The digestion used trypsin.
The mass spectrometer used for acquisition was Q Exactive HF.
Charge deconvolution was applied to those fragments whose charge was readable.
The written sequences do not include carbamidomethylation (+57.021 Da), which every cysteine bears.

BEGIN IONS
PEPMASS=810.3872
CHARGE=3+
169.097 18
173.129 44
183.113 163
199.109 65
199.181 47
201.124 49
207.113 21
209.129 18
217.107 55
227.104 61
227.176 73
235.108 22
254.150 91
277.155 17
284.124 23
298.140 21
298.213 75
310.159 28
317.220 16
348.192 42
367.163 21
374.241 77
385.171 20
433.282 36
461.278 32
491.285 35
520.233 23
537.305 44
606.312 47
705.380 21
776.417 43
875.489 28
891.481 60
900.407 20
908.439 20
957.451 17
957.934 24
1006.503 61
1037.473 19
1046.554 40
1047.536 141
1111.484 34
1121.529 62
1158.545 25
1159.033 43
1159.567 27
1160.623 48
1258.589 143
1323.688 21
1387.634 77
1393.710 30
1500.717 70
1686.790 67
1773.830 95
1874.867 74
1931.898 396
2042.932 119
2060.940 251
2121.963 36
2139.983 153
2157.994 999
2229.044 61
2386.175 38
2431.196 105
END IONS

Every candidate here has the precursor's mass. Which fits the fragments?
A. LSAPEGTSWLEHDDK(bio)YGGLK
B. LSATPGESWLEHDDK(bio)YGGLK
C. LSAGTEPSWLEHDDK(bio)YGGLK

Candidate A. Matches (b and y ions) = 18 for A, 15 for B and 15 for C.

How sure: very likely
Fragment matches: y3 (317.220) | y4 (374.241) | y5 (537.305) | y6 (891.481) | y7 (1006.503) | y8 (1121.529) | y9 (1258.589) | y10 (1387.634) | y11 (1500.717) | y12 (1686.790) | y13 (1773.830) | y14 (1874.867) | y15 (1931.898) | y16 (2060.940) | y17 (2157.994) | y18 (2229.044) | y19(2+) (1158.545) | b2 (201.124) | y15-18(2+) (957.451) | y15-17(2+) (957.934) | y16-18 (2042.932) | y17-18 (2139.983) | b2-18 (183.113) | b3-18 (254.150) | a2 (173.129) | int(AP) (169.097) | int(PE-28) (199.109) | int(PE) (227.104) | int(PEG) (284.124) | int(APE) (298.140) | int(SAPE) (385.171)